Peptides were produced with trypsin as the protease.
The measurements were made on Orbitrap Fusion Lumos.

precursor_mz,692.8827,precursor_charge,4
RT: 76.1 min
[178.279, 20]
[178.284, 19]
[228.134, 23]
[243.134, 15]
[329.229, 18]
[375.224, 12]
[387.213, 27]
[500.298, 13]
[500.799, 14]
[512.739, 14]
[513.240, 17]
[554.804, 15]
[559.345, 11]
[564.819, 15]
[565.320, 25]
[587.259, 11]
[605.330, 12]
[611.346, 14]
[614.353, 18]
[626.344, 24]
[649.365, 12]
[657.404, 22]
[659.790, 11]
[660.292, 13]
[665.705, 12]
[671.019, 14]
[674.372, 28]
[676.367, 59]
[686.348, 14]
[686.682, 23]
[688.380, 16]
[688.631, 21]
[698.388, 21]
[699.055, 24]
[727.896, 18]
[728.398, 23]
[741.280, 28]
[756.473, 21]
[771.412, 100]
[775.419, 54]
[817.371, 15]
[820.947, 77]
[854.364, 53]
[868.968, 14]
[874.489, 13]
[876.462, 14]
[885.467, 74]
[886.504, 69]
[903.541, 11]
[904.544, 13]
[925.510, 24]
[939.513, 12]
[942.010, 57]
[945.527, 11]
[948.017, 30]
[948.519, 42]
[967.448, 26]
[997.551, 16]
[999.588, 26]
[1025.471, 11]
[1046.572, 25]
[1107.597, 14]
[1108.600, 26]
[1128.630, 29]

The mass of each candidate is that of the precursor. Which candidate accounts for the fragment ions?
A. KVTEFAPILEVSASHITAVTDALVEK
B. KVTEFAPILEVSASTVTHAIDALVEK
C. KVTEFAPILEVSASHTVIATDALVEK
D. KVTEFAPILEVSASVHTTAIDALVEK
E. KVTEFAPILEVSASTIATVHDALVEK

A
Matching b and y ions: 25 for A, 19 for B, 21 for C, 19 for D and 19 for E.

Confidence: almost certain
Fragment matches: 243.134 [int LE]; 375.224 [y3]; 387.213 [b7^2]; 500.298 [b9^2]; 500.799 [b9^2+i]; 559.345 [y5]; 564.819 [b10^2]; 605.330 [b5]; 614.353 [b11^2]; 674.372 [y6]; 676.367 [b6]; 688.380 [prec-18^4]; 688.631 [prec-17^4]; 698.388 [y20^3]; 699.055 [b20^3]; 727.896 [y14^2]; 728.398 [y14^2+i]; 771.412 [y15^2]; 775.419 [y7]; 820.947 [y16^2]; 874.489 [y8]; 876.462 [y17-18^2]; 885.467 [y17^2]; 886.504 [b8]; 942.010 [y18^2]; 945.527 [y9]; 948.017 [b18^2]; 948.519 [b18^2+i]; 997.551 [b19^2]; 999.588 [b9]; 1046.572 [y10]; 1128.630 [b10]